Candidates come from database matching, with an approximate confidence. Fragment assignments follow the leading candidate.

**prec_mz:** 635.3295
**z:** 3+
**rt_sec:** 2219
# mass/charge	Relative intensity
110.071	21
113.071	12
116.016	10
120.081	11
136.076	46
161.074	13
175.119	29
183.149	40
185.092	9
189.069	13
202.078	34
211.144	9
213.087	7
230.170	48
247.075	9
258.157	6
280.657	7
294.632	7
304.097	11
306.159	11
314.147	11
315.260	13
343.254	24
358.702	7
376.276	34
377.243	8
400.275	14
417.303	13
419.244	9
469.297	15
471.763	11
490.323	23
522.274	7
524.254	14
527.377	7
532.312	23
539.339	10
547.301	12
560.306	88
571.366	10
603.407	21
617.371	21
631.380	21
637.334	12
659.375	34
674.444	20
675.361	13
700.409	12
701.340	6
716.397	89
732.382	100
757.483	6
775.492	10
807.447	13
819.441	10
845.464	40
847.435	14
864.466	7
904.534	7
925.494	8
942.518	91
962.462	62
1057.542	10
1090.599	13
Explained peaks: 161.074 GM-CO internal, 175.119 y1, 183.149 PL-CO internal, 185.092 DP-CO internal, 189.069 GM internal, 211.144 PL internal, 213.087 DP internal, 230.170 intact tag, 247.075 MD internal, 304.097 GMD internal, 306.159 y2, 314.147 GQQ internal, 315.260 a1, 343.254 b1, 400.275 b2, 419.244 y3, 471.763 y8^2+, 532.312 a3, 547.301 y4, 560.306 b3, 631.380 a4, 659.375 b4, 675.361 y5, 716.397 b5, 732.382 y6, 819.441 a6, 845.464 y7, 847.435 b6, 925.494 y8-NH3, 942.518 y8, 962.462 b7, 1057.542 y9
Putative peptide: [+229.1629]-IGC[+57.0215]VGMDPLGQQIMR (confidence 99%)
Molecular formula: C77[13C]4H139N22[15N]O23S3
Monoisotopic mass: 1902.9681 Da
Mass error: -0.7 ppm
Intensity explained: 67%
Cleavages seen: 14 of 14
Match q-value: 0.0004
Precursor neutral mass: 1902.967 Da
Peptide ends: one end was not made by the enzyme

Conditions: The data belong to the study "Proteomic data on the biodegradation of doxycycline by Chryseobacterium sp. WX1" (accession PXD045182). Material from Chryseobacterium sp. P567 was analysed. Experimental condition: strain: WX1; material: cells; time: 24 h; medium: doxycycline degradation medium. Proteolytic enzyme: trypsin. Instrument: Orbitrap Exploris 480, HCD.